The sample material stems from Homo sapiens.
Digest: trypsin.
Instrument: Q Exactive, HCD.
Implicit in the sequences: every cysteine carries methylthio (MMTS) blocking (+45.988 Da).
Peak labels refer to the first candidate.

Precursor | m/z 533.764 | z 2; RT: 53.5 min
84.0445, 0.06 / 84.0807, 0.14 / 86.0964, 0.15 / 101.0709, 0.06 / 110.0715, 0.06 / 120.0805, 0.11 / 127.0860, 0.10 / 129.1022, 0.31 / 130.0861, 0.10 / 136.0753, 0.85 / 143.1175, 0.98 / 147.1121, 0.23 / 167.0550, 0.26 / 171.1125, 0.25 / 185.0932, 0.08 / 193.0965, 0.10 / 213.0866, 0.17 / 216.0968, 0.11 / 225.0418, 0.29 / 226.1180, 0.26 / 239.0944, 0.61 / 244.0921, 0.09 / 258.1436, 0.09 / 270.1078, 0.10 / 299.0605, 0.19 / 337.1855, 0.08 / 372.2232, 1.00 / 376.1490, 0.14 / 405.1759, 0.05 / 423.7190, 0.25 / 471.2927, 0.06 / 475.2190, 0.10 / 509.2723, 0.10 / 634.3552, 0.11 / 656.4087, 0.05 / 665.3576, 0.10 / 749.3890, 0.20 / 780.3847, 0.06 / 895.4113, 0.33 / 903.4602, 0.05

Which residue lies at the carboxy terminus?
That is lysine (K).

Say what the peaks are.
84.0445 (Q-NH3 immonium); 84.0807 (K-NH3 immonium); 101.0709 (Q immonium); 129.1022 (y1-H2O); 130.0861 (y1-NH3); 136.0753 (Y immonium); 147.1121 (y1); 193.0965 (a2); 258.1436 (y2-NH3); 270.1078 (internal-GPD); 372.2232 (y3); 376.1490 (internal-PDY); 423.7190 (y7++); 471.2927 (y4); 475.2190 (internal-PDYV); 634.3552 (y5); 749.3890 (y6); 903.4602 (y8)

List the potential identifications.
YGPDYVPQK, probability 0.99
Probably co-isolated: AVDDGVNTFK (2+), giving 171.1125 (b2); 509.2723 (y4); 665.3576 (y6); 780.3847 (y7); 895.4113 (y8)